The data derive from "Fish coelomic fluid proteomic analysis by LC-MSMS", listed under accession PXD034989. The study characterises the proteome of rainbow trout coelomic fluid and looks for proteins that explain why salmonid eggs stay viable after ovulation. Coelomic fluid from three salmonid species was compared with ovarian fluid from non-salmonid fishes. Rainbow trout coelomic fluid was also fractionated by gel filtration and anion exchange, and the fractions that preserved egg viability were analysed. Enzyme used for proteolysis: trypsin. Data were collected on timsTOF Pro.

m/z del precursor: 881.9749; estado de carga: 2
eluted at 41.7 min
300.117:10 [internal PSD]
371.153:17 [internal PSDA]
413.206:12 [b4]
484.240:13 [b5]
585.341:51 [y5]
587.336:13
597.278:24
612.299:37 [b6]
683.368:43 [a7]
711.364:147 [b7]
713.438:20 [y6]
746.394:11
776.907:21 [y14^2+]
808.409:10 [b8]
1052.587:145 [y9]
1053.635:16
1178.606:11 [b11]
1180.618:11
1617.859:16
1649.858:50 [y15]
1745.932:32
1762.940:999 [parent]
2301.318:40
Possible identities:
- LPSDAQVPNQKPPFPK, confident
Mods: none
Formula: C81H127N21O23
Precursor error: -3.5 ppm
Intensity explained: 91%
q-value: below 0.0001